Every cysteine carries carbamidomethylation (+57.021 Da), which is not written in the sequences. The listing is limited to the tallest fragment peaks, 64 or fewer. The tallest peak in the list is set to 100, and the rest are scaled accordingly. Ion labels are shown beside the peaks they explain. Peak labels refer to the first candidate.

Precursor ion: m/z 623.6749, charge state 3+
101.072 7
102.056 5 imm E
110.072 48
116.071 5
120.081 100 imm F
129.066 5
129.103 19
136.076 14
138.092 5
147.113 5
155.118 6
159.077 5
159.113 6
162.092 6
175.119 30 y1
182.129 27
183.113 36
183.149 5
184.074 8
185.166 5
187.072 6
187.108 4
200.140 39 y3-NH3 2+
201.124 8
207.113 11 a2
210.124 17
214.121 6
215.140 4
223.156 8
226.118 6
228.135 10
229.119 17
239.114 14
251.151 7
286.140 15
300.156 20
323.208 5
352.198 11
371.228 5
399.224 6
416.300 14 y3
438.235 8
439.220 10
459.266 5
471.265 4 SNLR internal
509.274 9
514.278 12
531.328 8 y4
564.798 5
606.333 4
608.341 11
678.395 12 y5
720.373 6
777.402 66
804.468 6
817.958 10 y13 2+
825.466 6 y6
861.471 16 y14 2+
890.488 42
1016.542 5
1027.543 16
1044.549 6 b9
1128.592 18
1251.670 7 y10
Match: FSNLRPLSEFFDIKR
Estimated probability: 0.99
Also possible: -
Elemental formula: C87H133N23O23
Theoretical neutral mass: 1867.9945 Da
Mass error: +4.5 ppm
Share of listed intensity explained: 31%
Backbone bonds with an ion: 8 of 14

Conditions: The sample is from Neurospora crassa. Recorded for this sample: strain: FGSC 2489; genotype: wild type; medium: Vogel's salts, pre-grown on 2% sucrose; treatment: cellobiose; dose: 0.5%; time: 2 minute. Protein digestion was performed with trypsin. The spectra were recorded on Q Exactive.